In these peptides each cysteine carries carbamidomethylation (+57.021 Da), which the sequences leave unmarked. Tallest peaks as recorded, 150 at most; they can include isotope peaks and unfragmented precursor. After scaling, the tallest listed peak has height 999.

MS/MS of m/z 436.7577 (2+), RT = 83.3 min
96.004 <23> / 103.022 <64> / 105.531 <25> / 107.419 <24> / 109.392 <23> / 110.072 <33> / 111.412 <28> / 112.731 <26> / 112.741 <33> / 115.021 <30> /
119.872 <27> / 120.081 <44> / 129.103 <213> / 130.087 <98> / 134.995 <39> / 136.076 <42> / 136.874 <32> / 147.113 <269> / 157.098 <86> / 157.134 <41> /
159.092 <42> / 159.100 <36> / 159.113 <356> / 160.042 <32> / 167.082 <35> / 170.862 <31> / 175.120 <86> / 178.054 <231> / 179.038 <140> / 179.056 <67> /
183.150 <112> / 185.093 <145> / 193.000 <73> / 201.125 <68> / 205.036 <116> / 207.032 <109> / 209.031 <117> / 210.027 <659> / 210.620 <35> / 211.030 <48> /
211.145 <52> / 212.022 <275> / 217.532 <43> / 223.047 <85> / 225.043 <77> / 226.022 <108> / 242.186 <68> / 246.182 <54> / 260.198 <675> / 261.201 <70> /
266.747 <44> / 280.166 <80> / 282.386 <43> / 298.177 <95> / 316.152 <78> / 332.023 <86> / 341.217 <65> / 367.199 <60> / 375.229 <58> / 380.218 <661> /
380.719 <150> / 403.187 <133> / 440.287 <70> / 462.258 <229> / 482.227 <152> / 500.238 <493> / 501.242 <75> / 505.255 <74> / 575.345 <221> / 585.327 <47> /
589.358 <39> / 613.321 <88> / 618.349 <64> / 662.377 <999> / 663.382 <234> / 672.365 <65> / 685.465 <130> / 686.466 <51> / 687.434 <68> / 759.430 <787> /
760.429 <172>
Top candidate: IPSISDLK
Confidence: 0.99
Alternatives: none
Protein match: Elongation factor G, mitochondrial (GFM1, Q96RP9)
Organism: Homo sapiens
Measured neutral mass: 871.501 Da
Fragment ions: y1-H2O+ = 129.103, y1-NH3+ = 130.087, y1+ = 147.113, int(PS-CO) = 157.098, int(PS-H2O) = 167.082, a2+ = 183.150, int(PS) = 185.093, int(SI) = 201.125, b2+ = 211.145, y2-H2O+ = 242.186, y2+ = 260.198, y2+ M+1 = 261.201, b3-H2O+ = 280.166, b3+ = 298.177, int(ISD) = 316.152, y3+ = 375.229, y7++ = 380.218, y7++ M+1 = 380.719, int(SISD) = 403.187, y4+ = 462.258, int(PSISD) = 500.238, int(PSISD) M+1 = 501.242, y5+ = 575.345, a6+ = 585.327, b6+ = 613.321, y6+ = 662.377, y6+ M+1 = 663.382, y7+ = 759.430, y7+ M+1 = 760.429

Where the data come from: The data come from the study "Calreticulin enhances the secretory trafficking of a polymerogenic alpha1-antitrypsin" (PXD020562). Sample from Homo sapiens. Recorded for this sample: strain: Huh7.5; material: hepatoma cells; treatment: transfected with eYFP-ATZ; extract: GFP-Trap pull-down of eYFP-ATZ. For digestion, trypsin was used. The method of fragmentation was HCD.